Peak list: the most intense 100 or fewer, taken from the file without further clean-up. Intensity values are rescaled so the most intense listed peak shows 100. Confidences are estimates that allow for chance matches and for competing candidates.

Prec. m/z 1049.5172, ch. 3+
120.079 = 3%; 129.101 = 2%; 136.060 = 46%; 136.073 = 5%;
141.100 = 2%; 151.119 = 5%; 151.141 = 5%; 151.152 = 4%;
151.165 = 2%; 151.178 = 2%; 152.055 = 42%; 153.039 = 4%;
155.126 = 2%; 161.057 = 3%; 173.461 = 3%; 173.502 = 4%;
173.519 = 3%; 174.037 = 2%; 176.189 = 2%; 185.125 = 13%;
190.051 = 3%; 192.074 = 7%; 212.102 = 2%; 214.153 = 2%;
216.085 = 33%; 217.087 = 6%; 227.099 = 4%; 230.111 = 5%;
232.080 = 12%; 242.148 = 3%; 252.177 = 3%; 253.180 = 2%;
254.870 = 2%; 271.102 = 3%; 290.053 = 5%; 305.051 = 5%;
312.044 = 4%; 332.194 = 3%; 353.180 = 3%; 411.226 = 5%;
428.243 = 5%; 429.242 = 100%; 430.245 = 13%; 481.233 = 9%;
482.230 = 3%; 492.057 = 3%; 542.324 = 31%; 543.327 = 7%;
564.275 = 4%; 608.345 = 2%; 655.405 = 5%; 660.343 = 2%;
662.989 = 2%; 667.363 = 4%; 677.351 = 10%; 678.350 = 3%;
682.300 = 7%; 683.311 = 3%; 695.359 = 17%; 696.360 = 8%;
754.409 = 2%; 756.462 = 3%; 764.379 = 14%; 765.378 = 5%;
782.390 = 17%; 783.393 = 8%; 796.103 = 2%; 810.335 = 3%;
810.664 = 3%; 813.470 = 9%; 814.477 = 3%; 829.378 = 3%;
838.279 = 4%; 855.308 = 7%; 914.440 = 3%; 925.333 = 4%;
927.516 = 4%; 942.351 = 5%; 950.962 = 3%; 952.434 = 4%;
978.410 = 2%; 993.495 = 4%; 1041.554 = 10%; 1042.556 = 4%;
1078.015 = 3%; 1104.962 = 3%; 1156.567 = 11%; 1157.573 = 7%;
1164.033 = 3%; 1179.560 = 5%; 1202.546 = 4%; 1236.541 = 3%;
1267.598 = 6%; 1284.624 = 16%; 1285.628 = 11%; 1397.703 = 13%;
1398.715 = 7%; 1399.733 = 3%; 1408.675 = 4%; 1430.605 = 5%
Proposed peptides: {"PGPTQTLSPNGENNNDIIQDNNGTIIPFR[+10.0083]": 0.99}
Molecular formula: C127[13C]6H210N36[15N]4O48
Error: -0.2 ppm
Backbone bonds with an ion: 18 of 28
From protein: Microtubule-associated protein RP/EB family member 2 (MAPRE2, Q15555)
Protein positions: 2-30
Neutral mass: 3145.530 Da
Order not fixed by the main ion series: P1-T4, T6-L7, P9-N10, G11-E12, N13-I17
Ion assignments:
429.242,y3
542.324,y4
695.359,b7
782.390,b8
1284.624,y11
764.379,b8-H2O
1397.703,y12
430.245,y3 isotope
185.125,y1
1285.628,y11 isotope
1156.567,y10
1041.554,y9
677.351,b7-H2O
481.233,b5
813.470,y7
696.360,b7 isotope
783.393,b8 isotope
543.327,y4 isotope
1157.573,y10 isotope
1398.715,y12 isotope
1267.598,y11-NH3
765.378,b8-H2O isotope
655.405,y5
411.226,y3-H2O
230.111,int(TQ)
1179.560,b12
1042.556,y9 isotope
927.516,y8
993.495,b10
564.275,b6-H2O
667.363,a7
1399.733,y12 2nd isotope
242.148,int(IQ)
814.477,y7 isotope
482.230,b5 isotope
120.079,imm. F
332.194,y2
678.350,b7-H2O isotope
353.180,b4
756.462,y6
754.409,a8
212.102,int(PN)
214.153,int(IQ-CO)

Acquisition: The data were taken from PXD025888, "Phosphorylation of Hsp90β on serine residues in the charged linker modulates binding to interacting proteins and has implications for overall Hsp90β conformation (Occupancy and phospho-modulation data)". Source species: Homo sapiens. Instrument used: Orbitrap Fusion.